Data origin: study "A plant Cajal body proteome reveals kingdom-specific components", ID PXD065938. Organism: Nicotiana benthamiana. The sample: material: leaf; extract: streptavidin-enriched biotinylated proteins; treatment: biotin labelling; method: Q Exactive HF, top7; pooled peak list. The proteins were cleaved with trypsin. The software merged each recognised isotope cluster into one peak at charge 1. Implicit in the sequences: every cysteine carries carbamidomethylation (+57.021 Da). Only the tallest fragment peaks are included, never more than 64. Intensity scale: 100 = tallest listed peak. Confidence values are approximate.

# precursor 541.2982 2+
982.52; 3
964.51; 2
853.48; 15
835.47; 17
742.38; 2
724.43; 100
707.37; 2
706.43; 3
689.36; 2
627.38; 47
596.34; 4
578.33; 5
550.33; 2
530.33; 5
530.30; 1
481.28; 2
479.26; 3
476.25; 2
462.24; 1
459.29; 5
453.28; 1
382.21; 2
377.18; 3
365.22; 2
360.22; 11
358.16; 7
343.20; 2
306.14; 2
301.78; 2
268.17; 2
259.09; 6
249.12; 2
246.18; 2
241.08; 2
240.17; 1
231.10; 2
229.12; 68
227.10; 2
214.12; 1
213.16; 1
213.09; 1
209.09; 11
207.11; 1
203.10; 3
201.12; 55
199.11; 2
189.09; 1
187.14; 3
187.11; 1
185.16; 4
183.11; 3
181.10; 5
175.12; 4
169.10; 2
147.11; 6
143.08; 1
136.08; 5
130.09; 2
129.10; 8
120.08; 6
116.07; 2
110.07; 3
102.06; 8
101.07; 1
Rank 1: VEEPPAVNVK
Certainty: 99%
Mods: none; Theoretical neutral mass: 1080.5815 Da; Mass error: +0.3 ppm; Bonds covered: 9 of 9; Residues the ladder does not order: none
Ions assigned: imm E 102.06; y1-H2O 129.10; y1-NH3 130.09; y1 147.11; int PA 169.10; int EP-CO 199.11; a2 201.12; int EP-H2O 209.09; int VN 214.12; int EP 227.10; b2 229.12; int EE-CO 231.10; int EE-H2O 241.08; y2 246.18; int EE 259.09; int PAV 268.17; y3-NH3 343.20; b3 358.16; y3 360.22; int PPAV 365.22; int PAVN 382.21; y4 459.29; int PPAVN 479.26; int PAVNV 481.28; y5 530.33; int PPAVNV 578.33; y6 627.38; y7 724.43; y8-H2O 835.47; y8 853.48; y9-H2O 964.51; y9 982.52